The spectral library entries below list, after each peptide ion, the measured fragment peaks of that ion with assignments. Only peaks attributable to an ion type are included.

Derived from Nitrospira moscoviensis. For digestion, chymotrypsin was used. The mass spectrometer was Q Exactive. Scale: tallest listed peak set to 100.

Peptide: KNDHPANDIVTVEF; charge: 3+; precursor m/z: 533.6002
120.081 = 100 = imm. F
141.103 = 3 = PA-CO internal
166.087 = 79 = y1
169.097 = 3 = PA internal
173.129 = 17 = VT-CO internal
183.113 = 8 = VT-H2O internal
201.124 = 19 = VT internal
226.119 = 2 = b2-NH3
229.119 = 9 = DI internal
230.078 = 2 = ND internal
277.119 = 45 = y2-H2O
283.141 = 3 = PAN internal
295.130 = 2 = y2
312.156 = 2 = TVE-H2O internal
330.167 = 2 = TVE internal
358.173 = 2 = b3
367.137 = 2 = NDH internal
398.168 = 12 = PAND internal
438.188 = 6 = b8-NH3²⁺
446.700 = 38 = b8²⁺
467.238 = 3 = a4
477.219 = 2 = b4-H2O
494.235 = 2 = b9-H2O²⁺
494.732 = 2 = b9-NH3²⁺
495.232 = 15 = b4
503.243 = 19 = b9²⁺
511.254 = 4 = PANDI internal
552.772 = 4 = b10²⁺
594.296 = 8 = b11-H2O²⁺
603.297 = 2 = b11²⁺
603.798 = 2 = b11²⁺ M+1
777.371 = 2 = b7
892.392 = 16 = b8
988.457 = 2 = b9-NH3
1005.474 = 10 = b9
1104.542 = 3 = b10
1187.577 = 5 = b11-H2O
Confidence: near certain